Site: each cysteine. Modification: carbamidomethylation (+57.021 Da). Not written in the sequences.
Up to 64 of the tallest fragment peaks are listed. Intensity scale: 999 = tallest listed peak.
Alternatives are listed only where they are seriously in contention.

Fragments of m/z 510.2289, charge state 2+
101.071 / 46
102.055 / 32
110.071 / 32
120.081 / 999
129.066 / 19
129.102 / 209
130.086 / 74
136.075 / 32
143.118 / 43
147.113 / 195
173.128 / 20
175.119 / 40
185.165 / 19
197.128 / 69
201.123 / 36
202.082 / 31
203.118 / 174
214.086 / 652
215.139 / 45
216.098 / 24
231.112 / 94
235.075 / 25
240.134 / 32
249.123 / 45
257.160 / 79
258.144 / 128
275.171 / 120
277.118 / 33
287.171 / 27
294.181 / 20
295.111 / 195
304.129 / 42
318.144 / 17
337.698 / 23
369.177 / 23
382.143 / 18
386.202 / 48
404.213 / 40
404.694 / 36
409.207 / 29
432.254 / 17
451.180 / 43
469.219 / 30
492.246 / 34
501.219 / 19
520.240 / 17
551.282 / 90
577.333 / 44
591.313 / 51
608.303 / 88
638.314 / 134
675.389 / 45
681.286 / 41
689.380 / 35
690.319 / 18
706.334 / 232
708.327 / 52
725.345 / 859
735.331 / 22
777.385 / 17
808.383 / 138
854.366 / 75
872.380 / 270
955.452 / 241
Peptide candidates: {"FM[+15.9949]SSFEQK": 0.99}
Mods: oxidation on M2 | Matched intensity: 63% | Precursor neutral mass: 1018.443 Da
Marked peaks: Imm-F (120.081), y6 (725.345), y7 (872.380), y1-H2O (129.102), y1 (147.113), b2 (295.111), y7-CH4SO (808.383), y5 (638.314), y2-NH3 (258.144), y2 (275.171), b2-CH4SO (231.112), y4 (551.282), y2-H2O (257.160), y7-H2O (854.366), y1-NH3 (130.086), y3-H2O (386.202), Imm-Q (101.071), int FE-CO (249.123), int SSFE (451.180), b6-CH4SO (681.286), y3 (404.213), int FE (277.118), Imm-E (102.055), int M[+15.9949]S (235.075), precursor-H2O++ (501.219), b3 (382.143), b3-CH4SO (318.144)

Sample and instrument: Sample origin: Nicotiana benthamiana. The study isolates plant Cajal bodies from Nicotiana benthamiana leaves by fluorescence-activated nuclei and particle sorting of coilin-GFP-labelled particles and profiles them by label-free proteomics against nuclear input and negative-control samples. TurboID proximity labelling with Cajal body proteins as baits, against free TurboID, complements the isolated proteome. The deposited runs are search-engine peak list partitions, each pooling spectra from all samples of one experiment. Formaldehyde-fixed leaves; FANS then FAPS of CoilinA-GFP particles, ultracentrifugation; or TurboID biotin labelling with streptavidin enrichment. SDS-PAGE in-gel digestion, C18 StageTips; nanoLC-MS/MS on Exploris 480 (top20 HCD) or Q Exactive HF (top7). The sample: material: leaf nuclear fractions and isolated Cajal bodies; extract: fluorescence-activated sorted nuclei and particles, crosslink reversed; method: label-free, Orbitrap Exploris 480, top20 HCD; pooled peak list. The proteins underwent trypsin digestion. These are deconvoluted peaks, so an ion of higher charge, the precursor included, can appear at its 1+ m/z.